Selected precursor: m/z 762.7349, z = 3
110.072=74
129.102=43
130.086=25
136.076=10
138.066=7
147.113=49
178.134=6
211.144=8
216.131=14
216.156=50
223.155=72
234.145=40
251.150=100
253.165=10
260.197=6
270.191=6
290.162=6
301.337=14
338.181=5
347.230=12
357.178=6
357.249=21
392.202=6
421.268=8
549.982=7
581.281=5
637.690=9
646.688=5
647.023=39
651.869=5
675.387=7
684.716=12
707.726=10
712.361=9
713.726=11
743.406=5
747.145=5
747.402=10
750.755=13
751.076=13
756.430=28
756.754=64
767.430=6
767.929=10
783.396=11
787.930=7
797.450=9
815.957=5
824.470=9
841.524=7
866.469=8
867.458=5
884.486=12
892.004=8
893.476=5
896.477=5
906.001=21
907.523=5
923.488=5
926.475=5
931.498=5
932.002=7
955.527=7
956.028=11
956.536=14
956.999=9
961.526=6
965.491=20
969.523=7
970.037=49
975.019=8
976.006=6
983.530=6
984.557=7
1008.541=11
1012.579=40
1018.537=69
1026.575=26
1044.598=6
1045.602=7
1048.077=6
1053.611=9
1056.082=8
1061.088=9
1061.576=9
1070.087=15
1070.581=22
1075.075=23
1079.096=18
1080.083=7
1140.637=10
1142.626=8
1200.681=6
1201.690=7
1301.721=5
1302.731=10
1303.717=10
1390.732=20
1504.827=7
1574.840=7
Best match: HLSSSTVAISYSPDRALGSPLK
Match confidence: 90%
Chemical formula: C100H164N28O33
Calculated monoisotopic mass: 2285.2016 Da
Error: -8.2 ppm
Matched intensity: 44%
Cleavages seen: 15 of 21
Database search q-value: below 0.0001
Protein match: MAP7 domain-containing protein 2 (Map7d2, A2AG50)
Position in protein: 237-258
Organism: Mus musculus
Precursor neutral mass: 2285.183 Da
Stretches of unproven order: S5-V7, R15-S19
Assigned peaks: b2+ at 251.150 | H immonium at 110.072 | a2+ at 223.155 | y20++ at 1018.537 | y1+ at 147.113 | y1-H2O+ at 129.102 | y1-NH3+ at 130.086 | y21++ at 1075.075 | y3+ at 357.249 | b19++ at 965.491 | y13+ at 1390.732 | y9+ at 956.536 | b8+ at 783.396 | y11+ at 1140.637 | y12+ at 1303.717 | Y immonium at 136.076 | b7+ at 712.361 | y10+ at 1053.611 | y19++ at 975.019 | y8++ at 421.268 | int(PL) at 211.144 | y15++ at 787.930 | y8+ at 841.524 | y18++ M+1 at 932.002 | y15+ at 1574.840 | b10+ at 983.530 | b8++ at 392.202 | y2+ at 260.197 | y14-H2O++ at 743.406 | b9+ at 896.477 | y18++ at 931.498 | b3+ at 338.181
Probably co-isolated: IRGIVEESVTGVHRLYQLSK, 3+, precursor 762.10. Ions: y2+ at 234.145 | b2+ at 270.191 | y3+ at 347.230 | b7+ at 797.450 | b8+ at 884.486 | y8+ at 1044.598 | y10+ at 1200.681

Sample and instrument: Organism: Mus musculus. Digestion was done with trypsin. Tandem mass spectra were obtained on Q Exactive HF by means of HCD fragmentation.